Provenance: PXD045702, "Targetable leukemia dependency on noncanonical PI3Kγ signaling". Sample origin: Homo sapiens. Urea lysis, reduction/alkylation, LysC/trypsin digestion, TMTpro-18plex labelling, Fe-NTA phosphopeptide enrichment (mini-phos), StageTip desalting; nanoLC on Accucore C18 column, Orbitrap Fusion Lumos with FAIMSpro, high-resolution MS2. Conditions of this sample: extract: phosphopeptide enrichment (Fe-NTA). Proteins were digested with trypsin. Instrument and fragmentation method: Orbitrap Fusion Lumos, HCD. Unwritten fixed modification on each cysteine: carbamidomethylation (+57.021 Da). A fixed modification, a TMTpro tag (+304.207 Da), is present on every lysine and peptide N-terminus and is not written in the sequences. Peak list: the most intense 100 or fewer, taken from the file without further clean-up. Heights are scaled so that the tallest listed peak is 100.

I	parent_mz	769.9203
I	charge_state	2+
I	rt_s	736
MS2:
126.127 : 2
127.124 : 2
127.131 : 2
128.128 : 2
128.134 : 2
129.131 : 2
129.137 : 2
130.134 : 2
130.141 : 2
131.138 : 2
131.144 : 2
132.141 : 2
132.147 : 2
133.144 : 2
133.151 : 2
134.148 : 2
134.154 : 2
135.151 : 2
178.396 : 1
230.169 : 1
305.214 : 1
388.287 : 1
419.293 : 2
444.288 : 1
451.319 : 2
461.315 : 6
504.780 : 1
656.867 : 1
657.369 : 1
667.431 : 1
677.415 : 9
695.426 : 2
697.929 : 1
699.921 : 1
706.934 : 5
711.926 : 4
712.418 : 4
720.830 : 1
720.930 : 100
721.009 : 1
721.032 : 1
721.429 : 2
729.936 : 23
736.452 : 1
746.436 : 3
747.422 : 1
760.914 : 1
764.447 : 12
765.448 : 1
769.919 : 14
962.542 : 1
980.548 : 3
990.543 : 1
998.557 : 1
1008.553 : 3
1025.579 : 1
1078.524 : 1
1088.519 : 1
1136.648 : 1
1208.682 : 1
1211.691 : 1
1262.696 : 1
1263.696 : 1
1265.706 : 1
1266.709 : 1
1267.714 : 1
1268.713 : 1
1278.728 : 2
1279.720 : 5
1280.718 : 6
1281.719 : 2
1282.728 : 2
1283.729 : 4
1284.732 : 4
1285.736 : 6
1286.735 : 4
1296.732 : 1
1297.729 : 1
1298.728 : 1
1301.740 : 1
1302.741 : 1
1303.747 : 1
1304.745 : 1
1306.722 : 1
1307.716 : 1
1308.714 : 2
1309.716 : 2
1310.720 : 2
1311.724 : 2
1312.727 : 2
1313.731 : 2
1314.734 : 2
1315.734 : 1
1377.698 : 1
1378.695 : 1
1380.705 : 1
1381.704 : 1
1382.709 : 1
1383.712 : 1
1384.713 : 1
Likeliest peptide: RPHS(+79.97)PEK
Confidence: almost certain
Molecular formula: C52[13C]14H110N15[15N]4O20P
Share of listed intensity explained: 63%
Bonds covered: 4 of 6
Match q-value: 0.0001
Organism: Homo sapiens
Measured neutral mass: 1537.826 Da
Fragment assignments: 720.93 is parent-H3PO4++ | 769.92 is parent++ | 764.45 is b(4)-H3PO4 | 677.42 is y(3) | 461.32 is b(1) | 980.55 is y(6)-H3PO4 | 746.44 is y(4)-H3PO4 | 130.13 is reporter ion | 128.13 is reporter ion | 129.14 is reporter ion | 130.14 is reporter ion | 131.14 is reporter ion | 132.15 is reporter ion | 133.15 is reporter ion | 129.13 is reporter ion | 132.14 is reporter ion | 131.14 is reporter ion | 134.15 is reporter ion | 451.32 is y(1) | 134.15 is reporter ion | 135.15 is reporter ion | 133.14 is reporter ion | 128.13 is reporter ion | 127.13 is reporter ion | 721.43 is parent-H3PO4++ M+1 | 126.13 is reporter ion | 127.12 is reporter ion | 695.43 is b(3) | 1078.52 is y(6) | 990.54 is b(6)-H3PO4 | 305.21 is intact tag | 760.91 is parent-H2O++ | 1088.52 is b(6) | 667.43 is a(3) | 765.45 is b(4)-H3PO4 M+1